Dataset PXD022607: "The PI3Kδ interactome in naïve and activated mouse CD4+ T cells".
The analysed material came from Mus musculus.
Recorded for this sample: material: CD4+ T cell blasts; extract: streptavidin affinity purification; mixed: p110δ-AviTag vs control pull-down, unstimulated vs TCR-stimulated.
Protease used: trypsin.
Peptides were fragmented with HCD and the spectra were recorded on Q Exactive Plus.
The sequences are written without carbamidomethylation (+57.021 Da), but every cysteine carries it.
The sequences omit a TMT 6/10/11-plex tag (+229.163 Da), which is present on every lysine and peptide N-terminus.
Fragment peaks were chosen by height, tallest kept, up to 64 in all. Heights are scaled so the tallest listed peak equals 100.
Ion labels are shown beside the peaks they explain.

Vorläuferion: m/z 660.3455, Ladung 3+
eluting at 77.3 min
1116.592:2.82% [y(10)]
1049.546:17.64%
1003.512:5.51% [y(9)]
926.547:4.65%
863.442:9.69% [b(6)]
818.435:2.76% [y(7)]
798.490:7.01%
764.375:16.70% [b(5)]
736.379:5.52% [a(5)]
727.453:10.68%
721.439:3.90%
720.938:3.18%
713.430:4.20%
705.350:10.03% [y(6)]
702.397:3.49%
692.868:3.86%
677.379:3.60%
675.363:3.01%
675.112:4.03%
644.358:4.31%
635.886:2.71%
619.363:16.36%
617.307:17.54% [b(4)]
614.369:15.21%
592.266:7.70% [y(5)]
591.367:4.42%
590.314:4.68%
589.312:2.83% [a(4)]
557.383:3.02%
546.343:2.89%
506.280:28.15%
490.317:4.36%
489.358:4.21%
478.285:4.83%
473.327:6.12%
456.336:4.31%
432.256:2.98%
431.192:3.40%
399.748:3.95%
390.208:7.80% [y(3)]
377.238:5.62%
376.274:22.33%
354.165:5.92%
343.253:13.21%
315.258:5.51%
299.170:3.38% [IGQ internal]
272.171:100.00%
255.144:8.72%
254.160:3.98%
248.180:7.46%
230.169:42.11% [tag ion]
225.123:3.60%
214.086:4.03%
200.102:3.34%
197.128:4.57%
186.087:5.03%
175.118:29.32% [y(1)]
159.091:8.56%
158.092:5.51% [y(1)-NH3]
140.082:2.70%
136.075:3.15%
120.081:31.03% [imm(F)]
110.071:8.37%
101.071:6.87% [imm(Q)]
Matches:
1. DTGNFVIGQILSDQSR - 99%
Modified residues: only the fixed ones
Formula: C82[13C]4H140N23[15N]O29
Theoretical neutral mass: 1978.0323 Da
Matched intensity: 34%
Backbone bonds with an ion: 9 of 15
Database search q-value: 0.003
Taxon: Mus musculus
Precursor neutral mass: 1978.015 Da
Order taken from the database: D1-N4, G8-Q9, S12-D13, Q14-S15